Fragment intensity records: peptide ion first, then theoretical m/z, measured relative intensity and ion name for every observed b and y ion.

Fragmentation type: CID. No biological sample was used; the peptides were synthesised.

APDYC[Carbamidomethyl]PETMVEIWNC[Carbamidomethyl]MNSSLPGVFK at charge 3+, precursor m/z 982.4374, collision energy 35
284.12 19 b3
294.18 72 y2
374.22 6 y7 2+
393.25 33 y3
447.19 56 b4
450.27 33 y4
540.28 34 y10 2+
547.32 999 y5
607.22 346 b5
620.30 47 y11 2+
660.41 130 y6
677.32 85 y12 2+
704.27 109 b6
747.44 70 y7
770.36 144 y13 2+
826.90 74 y14 2+
833.31 121 b7
834.47 297 y8
891.42 63 y15 2+
934.36 535 b8
940.96 123 y16 2+
948.51 413 y9
1006.48 40 y17 2+
1057.00 73 y18 2+
1065.40 392 b9
1079.56 233 y10
1121.52 71 y19 2+
1164.47 371 b10
1170.05 133 y20 2+
1239.59 137 y11
1293.51 492 b11
1331.59 106 y22 2+
1353.63 186 y12
1406.60 799 b12
1437.63 11 y24 2+
1539.71 96 y13
1592.68 192 b13
1706.72 63 b14
1866.75 28 b15
1997.79 4 b16

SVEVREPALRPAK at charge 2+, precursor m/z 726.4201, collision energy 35
315.20 57 y3
316.15 39 b3
328.22 6 y6 2+
415.22 31 b4
441.26 2 y8 2+
471.30 18 y4
491.27 18 b9 2+
519.31 30 y9 2+
568.85 999 y10 2+
569.32 999 b10 2+
571.32 107 b5
584.39 25 y5
617.85 19 b11 2+
633.37 35 y11 2+
653.37 77 b12 2+
655.42 38 y6
700.36 235 b6
752.48 275 y7
797.42 3 b7
868.45 23 b8
881.52 88 y8
981.54 58 b9
1037.62 4 y9
1136.69 4 y10
1137.64 28 b10
1234.69 2 b11
1305.73 20 b12

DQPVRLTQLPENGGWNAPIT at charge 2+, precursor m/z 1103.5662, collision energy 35
330.20 43 y3
341.15 2 b3
401.24 24 y4
440.21 4 b4
515.28 14 y5
596.32 25 b5
639.35 9 b11 2+
696.37 20 b12 2+
701.36 13 y6
709.40 41 b6
753.39 2 b14 2+
758.38 8 y7
810.45 61 b7
815.40 29 y8
846.43 9 b15 2+
883.96 13 y16 2+
903.45 25 b16 2+
929.45 52 y9
933.50 2 y17 2+
938.51 377 b8
938.97 377 b17 2+
982.02 221 y18 2+
987.50 42 b18 2+
1044.04 283 b19 2+
1046.05 14 y19 2+
1051.59 999 b9
1058.49 12 y10
1148.64 18 b10
1155.54 774 y11
1268.63 167 y12
1277.68 47 b11
1391.73 54 b12
1396.69 36 y13
1448.75 15 b13
1497.73 19 y14
1505.77 19 b14
1610.82 6 y15
1691.85 42 b15
1766.92 10 y16
1805.89 40 b16
1876.93 145 b17
1963.04 1 y18

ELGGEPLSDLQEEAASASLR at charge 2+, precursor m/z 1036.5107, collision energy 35
300.16 1 b3
357.18 10 b4
375.24 129 y3
446.27 98 y4
486.22 67 b5
533.30 340 y5
583.27 14 b6
604.34 272 y6
645.32 3 y12 2+
675.38 270 y7
688.84 9 y13 2+
696.36 81 b7
745.38 3 y14 2+
783.39 87 b8
793.90 705 y15 2+
804.42 216 y8
858.43 51 y16 2+
886.94 41 y17 2+
898.42 54 b9
915.45 218 y18 2+
933.46 311 y9
971.99 33 y19 2+
1011.50 106 b10
1061.52 263 y10
1139.56 98 b11
1174.61 246 y11
1268.60 70 b12
1289.63 319 y12
1376.67 579 y13
1397.64 70 b13
1468.68 96 b14
1489.75 45 y14
1539.72 127 b15
1586.80 999 y15
1626.75 49 b16
1697.79 87 b17
1715.84 6 y16
1772.87 4 y17
1784.82 18 b18
1829.89 5 y18
1897.90 28 b19

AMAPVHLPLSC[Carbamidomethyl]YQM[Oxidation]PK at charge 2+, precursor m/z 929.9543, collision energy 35
274.12 3 b3
371.17 8 b4
391.20 11 y3
409.22 13 b8 2+
470.24 22 b5
509.28 5 b10 2+
519.26 60 y4
570.26 3 y9 2+
589.30 18 b11 2+
607.30 110 b6
626.81 9 y10 2+
682.32 13 y5
695.34 74 y11 2+
720.39 510 b7
734.86 6 b13 2+
793.40 324 y13 2+
808.38 15 b14 2+
817.44 24 b8
828.92 159 y14 2+
842.35 35 y6
856.90 20 b15 2+
894.44 38 y15 2+
1017.55 16 b10
1042.47 16 y8
1139.52 999 y9
1177.59 17 b11
1252.61 202 y10
1340.65 16 b12
1389.67 75 y11
1468.71 24 b13
1488.73 14 y12
1585.79 23 y13
1615.74 72 b14
1656.82 2 y14
1712.80 2 b15

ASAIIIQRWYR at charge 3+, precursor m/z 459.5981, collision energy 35
159.08 48 b2
175.12 14 y1
230.11 19 b3
338.18 8 y2
340.68 18 y4 2+
343.20 58 b4
404.71 32 y5 2+
427.27 41 b8 2+
461.26 7 y6 2+
517.80 281 y7 2+
520.31 6 b9 2+
524.26 57 y3
569.37 9 b6
574.34 354 y8 2+
609.86 999 y9 2+
653.37 146 y10 2+
680.36 2 y4
697.42 4 b7
853.53 1 b8
1039.60 1 b9

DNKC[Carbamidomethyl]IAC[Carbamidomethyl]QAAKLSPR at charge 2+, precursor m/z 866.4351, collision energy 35
272.17 40 y2
358.17 12 b3
359.20 170 y3
472.29 135 y4
518.20 116 b4
531.23 2 b9 2+
551.30 4 y10 2+
600.38 163 y5
631.29 48 b5
671.42 145 y6
687.85 185 y12 2+
702.32 36 b6
730.85 16 b13 2+
742.46 191 y7
751.90 173 y13 2+
779.38 25 b14 2+
808.92 999 y14 2+
870.52 28 y8
990.41 26 b8
1030.55 263 y9
1061.45 38 b9
1101.58 528 y10
1132.49 45 b10
1214.67 247 y11
1260.58 83 b11
1373.67 153 b12
1374.70 248 y12
1460.70 73 b13
1502.79 2 y13
1557.75 10 b14

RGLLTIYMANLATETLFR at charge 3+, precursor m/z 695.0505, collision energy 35
214.13 4 b2
218.14 5 y3 2+
271.18 9 b5 2+
322.19 341 y2
327.21 6 b3
333.18 21 y5 2+
409.25 60 b7 2+
419.23 25 y7 2+
435.27 172 y3
440.30 22 b4
474.77 40 b8 2+
510.29 111 b9 2+
532.79 16 y9 2+
536.32 303 y4
541.35 37 b5
567.31 326 b10 2+
568.31 64 y10 2+
623.85 999 b11 2+
654.43 104 b6
659.37 405 b12 2+
665.36 302 y5
709.89 48 b13 2+
715.36 30 y12 2+
766.41 455 y6
771.90 9 y13 2+
774.42 159 b14 2+
817.49 190 b7
822.43 28 y14 2+
824.94 283 b15 2+
837.45 498 y7
881.48 256 b16 2+
935.51 51 y16 2+
948.53 110 b8
950.53 81 y8
955.02 296 b17 2+
1019.57 55 b9
1064.57 53 y9
1133.61 73 b10
1135.61 31 y10
1246.70 27 b11
1266.65 5 y11
1317.73 10 b12
1418.78 2 b13
1542.80 1 y13

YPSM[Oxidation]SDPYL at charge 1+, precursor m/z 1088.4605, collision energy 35
348.16 12 b3
392.22 50 y3
495.19 43 b4
507.24 15 y4
582.22 35 b5
594.28 12 y5
697.25 999 b6
794.30 20 b7
828.34 52 y7
925.40 70 y8
957.37 348 b8